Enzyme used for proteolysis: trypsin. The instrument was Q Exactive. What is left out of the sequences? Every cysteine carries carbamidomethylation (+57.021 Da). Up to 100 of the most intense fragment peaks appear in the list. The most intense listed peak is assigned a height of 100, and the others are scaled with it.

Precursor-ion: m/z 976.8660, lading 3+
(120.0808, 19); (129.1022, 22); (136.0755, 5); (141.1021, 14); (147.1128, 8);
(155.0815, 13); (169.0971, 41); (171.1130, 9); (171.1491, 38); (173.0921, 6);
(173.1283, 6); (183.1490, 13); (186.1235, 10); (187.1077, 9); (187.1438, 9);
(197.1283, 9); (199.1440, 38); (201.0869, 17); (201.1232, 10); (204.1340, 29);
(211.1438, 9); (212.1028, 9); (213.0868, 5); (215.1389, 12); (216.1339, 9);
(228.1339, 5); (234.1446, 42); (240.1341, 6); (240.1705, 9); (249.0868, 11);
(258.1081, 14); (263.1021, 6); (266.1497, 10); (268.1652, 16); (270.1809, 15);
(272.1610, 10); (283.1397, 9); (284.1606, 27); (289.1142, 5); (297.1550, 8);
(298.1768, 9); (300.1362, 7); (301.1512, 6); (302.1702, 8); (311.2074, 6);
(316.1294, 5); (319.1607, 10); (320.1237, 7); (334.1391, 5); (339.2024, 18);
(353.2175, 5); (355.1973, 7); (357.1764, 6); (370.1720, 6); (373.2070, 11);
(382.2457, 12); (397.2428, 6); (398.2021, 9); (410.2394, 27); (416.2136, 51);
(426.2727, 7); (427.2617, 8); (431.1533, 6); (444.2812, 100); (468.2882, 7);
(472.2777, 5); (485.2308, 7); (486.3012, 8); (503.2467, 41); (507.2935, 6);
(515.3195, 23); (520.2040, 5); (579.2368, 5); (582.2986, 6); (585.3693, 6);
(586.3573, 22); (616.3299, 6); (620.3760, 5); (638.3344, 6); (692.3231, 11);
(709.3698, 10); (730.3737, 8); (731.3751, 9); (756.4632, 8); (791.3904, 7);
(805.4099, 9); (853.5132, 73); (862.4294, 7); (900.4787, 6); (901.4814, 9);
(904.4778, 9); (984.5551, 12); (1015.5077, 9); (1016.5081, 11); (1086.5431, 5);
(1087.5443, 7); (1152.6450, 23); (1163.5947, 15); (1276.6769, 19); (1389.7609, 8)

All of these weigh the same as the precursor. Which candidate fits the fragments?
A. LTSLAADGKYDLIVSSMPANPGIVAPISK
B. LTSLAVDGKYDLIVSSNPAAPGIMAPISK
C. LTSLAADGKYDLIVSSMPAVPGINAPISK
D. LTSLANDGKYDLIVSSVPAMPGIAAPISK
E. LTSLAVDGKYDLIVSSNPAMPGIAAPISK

The answer is E. For the b and y ions, the match counts are 7 for A, 14 for B, 7 for C, 14 for D and 16 for E.

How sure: firm, 99%
Fragment ions:
147.1128  y1
234.1446  y2
444.2812  y4
515.3195  y5
586.3573  y6
756.4632  y8
853.5132  y9
427.2617  y9++
984.5551  y10
1152.6450  y12
215.1389  b2
302.1702  b3
1163.5947  b11
582.2986  b11++
1276.6769  b12
1389.7609  b13
129.1022  y1-H2O
216.1339  y2-H2O
426.2727  y4-H2O
197.1283  b2-H2O
284.1606  b3-H2O
397.2428  b4-H2O
187.1438  a2
240.1341  int. AAP
268.1652  int. PGI
272.1610  int. SLA
283.1397  int. NPA
289.1142  int. SSN
298.1768  int. PIS
300.1362  int. PAM
301.1512  int. DGK
339.2024  int. PGIA
353.2175  int. IAAP
370.1720  int. SNPA
373.2070  int. TSLA
410.2394  int. PGIAA
507.2935  int. PGIAAP
136.0755  imm. Y